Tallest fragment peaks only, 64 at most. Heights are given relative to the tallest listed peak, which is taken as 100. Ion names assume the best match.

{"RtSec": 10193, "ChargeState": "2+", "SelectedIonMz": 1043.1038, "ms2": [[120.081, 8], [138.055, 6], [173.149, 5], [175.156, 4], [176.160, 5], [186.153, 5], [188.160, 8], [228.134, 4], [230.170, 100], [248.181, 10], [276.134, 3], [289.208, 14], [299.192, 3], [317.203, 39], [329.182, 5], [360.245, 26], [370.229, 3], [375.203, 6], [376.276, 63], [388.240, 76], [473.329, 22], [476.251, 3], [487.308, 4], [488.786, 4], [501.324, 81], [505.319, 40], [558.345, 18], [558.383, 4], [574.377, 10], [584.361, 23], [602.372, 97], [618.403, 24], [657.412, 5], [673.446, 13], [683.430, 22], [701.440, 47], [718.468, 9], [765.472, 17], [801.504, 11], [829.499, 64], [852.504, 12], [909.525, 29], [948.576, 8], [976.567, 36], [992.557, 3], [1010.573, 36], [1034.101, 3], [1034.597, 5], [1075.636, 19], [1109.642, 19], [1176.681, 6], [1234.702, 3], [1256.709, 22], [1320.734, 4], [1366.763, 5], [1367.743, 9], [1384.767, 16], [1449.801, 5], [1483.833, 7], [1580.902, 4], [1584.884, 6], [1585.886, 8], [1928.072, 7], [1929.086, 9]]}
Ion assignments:
- imm F, 120.081
- internal-VQ, 228.134
- whole tag, 230.170
- internal-QF, 276.134
- a1, 289.208
- b1, 317.203
- internal-TVQ, 329.182
- a2, 360.245
- b2-H2O, 370.229
- internal-VQF, 375.203
- y1, 376.276
- b2, 388.240
- a3, 473.329
- internal-TVQF, 476.251
- y2-H2O, 487.308
- b3, 501.324
- y2, 505.319
- a4, 574.377
- b4-H2O, 584.361
- b4, 602.372
- y3, 618.403
- a5, 673.446
- b5-H2O, 683.430
- b5, 701.440
- y4, 765.472
- a6, 801.504
- b6, 829.499
- y5, 852.504
- y6, 909.525
- a7, 948.576
- b7, 976.567
- y7-H2O, 992.557
- y7, 1010.573
- prec-H2O++, 1034.101
- prec-NH3++, 1034.597
- b8, 1075.636
- y8, 1109.642
- b9, 1176.681
- y9, 1256.709
- b11, 1320.734
- y10-H2O, 1366.763
- y10-NH3, 1367.743
- y10, 1384.767
- b12-H2O, 1449.801
- y11, 1483.833
- b13, 1580.902
- y12, 1584.884
- y12 13C, 1585.886
Top hit: (+229.16)-SALTVQFVTGSFIEK(+229.16) (99%)
PTMs: a TMT 6/10/11-plex tag on the N-terminus and a TMT 6/10/11-plex tag on K15; Share of listed intensity explained: 91%; Cleavages seen: 14 of 14; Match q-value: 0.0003

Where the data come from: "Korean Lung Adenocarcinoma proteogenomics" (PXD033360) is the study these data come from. Source species: Homo sapiens. Protease used: trypsin. For these measurements the instrument was Q Exactive and fragmentation was done by HCD.